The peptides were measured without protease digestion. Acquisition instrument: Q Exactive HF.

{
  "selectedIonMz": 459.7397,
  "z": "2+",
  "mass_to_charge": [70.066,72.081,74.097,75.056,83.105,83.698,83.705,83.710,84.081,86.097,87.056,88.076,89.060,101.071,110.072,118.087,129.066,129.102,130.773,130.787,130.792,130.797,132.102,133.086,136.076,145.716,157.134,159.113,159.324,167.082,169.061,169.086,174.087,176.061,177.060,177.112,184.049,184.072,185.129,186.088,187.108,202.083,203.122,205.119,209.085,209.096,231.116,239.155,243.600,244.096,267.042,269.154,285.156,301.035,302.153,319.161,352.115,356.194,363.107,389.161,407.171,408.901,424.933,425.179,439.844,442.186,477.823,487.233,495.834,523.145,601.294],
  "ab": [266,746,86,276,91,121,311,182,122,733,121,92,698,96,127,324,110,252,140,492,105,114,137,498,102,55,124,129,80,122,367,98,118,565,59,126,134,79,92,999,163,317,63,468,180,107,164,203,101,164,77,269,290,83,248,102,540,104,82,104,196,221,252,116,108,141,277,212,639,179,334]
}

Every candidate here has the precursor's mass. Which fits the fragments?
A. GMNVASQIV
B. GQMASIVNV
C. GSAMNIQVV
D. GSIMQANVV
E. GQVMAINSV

E (GQVMAINSV). Compare the matched b and y ions: 1 for A, 2 for B, 1 for C, 1 for D and 6 for E.

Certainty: 99%
Fragment annotation: 118.087 is y1 +V, 205.119 is y2 +S, 319.161 is y3 +N, 186.088 is b2 +GQ, 285.156 is b3 +V, 487.233 is b5 +MA, 187.108 is y2-H2O, 169.061 is b2-NH3, 302.153 is int. VMA, 72.081 is imm V, 86.097 is imm L/I, 87.056 is imm N, 101.071 is imm Q